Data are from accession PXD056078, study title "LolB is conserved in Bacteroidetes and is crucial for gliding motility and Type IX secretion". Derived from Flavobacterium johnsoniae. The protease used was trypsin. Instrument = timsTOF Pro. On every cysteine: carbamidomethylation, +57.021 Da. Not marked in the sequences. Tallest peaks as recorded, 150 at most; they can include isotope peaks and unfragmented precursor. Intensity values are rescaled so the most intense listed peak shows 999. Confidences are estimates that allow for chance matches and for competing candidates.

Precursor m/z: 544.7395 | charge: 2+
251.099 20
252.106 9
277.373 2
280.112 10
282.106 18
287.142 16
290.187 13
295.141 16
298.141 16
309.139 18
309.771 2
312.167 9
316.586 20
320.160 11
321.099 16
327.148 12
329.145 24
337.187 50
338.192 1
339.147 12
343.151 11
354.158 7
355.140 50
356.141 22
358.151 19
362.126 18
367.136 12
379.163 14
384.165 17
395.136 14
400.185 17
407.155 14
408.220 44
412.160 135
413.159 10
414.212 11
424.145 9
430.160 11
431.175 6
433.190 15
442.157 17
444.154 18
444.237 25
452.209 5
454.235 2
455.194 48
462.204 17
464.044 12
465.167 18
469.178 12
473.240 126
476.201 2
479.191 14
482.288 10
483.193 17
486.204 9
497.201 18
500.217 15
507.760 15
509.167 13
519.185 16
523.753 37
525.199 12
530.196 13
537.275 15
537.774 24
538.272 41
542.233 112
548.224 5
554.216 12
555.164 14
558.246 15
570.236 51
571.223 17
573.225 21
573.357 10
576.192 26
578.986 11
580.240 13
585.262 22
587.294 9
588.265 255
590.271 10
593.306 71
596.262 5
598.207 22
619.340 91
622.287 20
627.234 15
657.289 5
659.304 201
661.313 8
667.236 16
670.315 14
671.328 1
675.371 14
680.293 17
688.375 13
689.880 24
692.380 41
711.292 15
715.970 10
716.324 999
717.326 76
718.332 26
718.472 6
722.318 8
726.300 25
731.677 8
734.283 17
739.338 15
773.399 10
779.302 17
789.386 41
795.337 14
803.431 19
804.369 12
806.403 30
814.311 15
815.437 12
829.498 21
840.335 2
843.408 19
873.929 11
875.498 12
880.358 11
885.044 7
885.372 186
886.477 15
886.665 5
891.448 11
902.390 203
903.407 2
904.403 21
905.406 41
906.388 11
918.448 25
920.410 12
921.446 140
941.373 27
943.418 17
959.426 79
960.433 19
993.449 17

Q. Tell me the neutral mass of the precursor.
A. Subtract 1.00728 from the m/z and multiply the result by 2: 1087.464 Da.

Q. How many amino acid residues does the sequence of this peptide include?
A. A total of 9 residues.

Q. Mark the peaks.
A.
b3-H2O	355.140
b3-H2O 13C	356.141
internal GADY	407.155
b4-H2O	412.160
y3	473.240
b5-H2O	483.193
y4	588.265
y5	659.304
y6	716.324
y6 13C	717.326
y6 13C2	718.332
b7	779.302
y7-NH3	885.372
y8	959.426
y8 13C	960.433

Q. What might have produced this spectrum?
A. EGWGADYYK
Est. probability: 0.99

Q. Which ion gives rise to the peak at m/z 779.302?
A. The identity of the m/z 779.302 peak is b7: the first 7 residues (EGWGADY), charge 1+.

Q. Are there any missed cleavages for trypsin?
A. No, none.

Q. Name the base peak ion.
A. m/z 716.324 is labelled y6, which refers to the last 6 residues (GADYYK), charge 1+.

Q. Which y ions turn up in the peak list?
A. y3, y4, y5, y6 and y8.